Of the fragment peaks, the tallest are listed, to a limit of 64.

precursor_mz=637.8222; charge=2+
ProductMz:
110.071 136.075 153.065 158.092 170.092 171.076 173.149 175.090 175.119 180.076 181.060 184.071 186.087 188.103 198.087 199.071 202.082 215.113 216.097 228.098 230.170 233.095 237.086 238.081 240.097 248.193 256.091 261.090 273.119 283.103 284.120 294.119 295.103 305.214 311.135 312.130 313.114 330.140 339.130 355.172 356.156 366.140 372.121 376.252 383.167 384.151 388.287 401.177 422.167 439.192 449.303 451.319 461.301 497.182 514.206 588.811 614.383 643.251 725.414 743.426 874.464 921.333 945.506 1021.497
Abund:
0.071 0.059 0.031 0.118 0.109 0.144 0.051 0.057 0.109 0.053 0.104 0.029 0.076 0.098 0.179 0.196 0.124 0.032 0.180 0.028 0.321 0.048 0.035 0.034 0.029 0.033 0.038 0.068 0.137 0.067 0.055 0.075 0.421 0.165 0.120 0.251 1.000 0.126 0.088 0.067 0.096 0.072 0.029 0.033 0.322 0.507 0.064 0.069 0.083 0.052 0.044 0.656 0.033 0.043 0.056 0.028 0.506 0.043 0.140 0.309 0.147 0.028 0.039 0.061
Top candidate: QSNAMEYK(tmtpro), near certain, 99%
Modifications: a TMTpro tag on K8
Monoisotopic mass: 1273.6297 Da
Intensity explained: 67%
Bond coverage: 6 of 7
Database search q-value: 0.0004
Protein: Calnexin (Canx, P35564)
Residues: 509-516
Organism: Mus musculus
Observed mass: 1273.630 Da
Marked peaks: {"y1": 451.319, "y2": 614.383, "y3": 743.426, "y4": 874.464, "y5": 945.506, "b2": 216.097, "b3": 330.140, "b4": 401.177, "y3-H2O": 725.414, "b2-H2O": 198.087, "b2-NH3": 199.071, "b3-H2O": 312.130, "b3-NH3": 313.114, "b4-H2O": 383.167, "b4-NH3": 384.151, "b5-H2O": 514.206, "b6-H2O": 643.251, "a2": 188.103, "int(NA-CO)": 158.092, "int(SN-H2O)": 184.071, "int(NA)": 186.087, "int(SN)": 202.082, "int(ME-CO)": 233.095, "int(ME)": 261.090, "int(SNA)": 273.119, "imm Y": 136.075, "tag ion": 305.214}

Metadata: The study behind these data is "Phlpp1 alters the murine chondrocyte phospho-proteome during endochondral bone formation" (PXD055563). Sample origin: Mus musculus. Sample conditions: material: chondrocytes; extract: total protein (unenriched); fraction: 01. Digestion enzyme: trypsin. Source instrument: Orbitrap Fusion Lumos.